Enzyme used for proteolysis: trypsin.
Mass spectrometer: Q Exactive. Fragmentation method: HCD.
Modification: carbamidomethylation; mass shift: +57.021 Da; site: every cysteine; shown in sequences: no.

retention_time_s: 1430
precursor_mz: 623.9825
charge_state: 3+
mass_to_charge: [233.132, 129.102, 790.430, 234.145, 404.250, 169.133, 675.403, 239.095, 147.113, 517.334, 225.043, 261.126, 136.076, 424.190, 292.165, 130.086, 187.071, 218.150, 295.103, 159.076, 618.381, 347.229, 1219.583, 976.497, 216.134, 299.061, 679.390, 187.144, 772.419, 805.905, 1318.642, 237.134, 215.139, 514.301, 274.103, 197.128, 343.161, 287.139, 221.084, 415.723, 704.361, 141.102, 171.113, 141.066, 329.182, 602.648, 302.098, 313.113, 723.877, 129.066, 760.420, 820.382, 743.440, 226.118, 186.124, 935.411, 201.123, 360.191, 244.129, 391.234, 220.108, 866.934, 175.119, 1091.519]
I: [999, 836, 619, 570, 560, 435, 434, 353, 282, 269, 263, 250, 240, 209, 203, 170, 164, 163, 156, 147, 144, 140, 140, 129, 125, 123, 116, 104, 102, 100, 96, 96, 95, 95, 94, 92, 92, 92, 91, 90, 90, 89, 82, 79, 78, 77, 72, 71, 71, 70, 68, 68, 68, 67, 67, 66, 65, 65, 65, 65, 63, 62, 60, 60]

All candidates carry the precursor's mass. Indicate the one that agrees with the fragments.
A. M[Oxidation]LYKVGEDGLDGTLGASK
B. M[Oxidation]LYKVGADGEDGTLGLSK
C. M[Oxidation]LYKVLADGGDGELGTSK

Answer: B (M[Oxidation]LYKVGADGEDGTLGLSK).

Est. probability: 0.99
Peak labels:
- 147.113: y1
- 234.145: y2
- 347.229: y3
- 404.250: y4
- 517.334: y5
- 618.381: y6
- 675.403: y7
- 790.430: y8
- 976.497: y10
- 1091.519: y11
- 1219.583: y13
- 1318.642: y14
- 723.877: y15++
- 261.126: b2
- 424.190: b3
- 129.102: y1-H2O
- 130.086: y1-NH3
- 216.134: y2-H2O
- 772.419: y8-H2O
- 197.128: b2-CH4SO
- 360.191: b3-CH4SO
- 233.132: a2
- 602.648: parent-CH4SO+++
- 129.066: int. GA
- 141.066: int. GT-H2O
- 159.076: int. GT
- 171.113: int. LG
- 187.071: int. AD
- 187.144: int. TL-CO
- 201.123: int. LS
- 215.139: int. TL
- 274.103: int. DGT
- 292.165: int. YK
- 302.098: int. DGE
- 329.182: int. GTLG
- 343.161: int. VGAD
- 391.234: int. YKV
- 136.076: Y immonium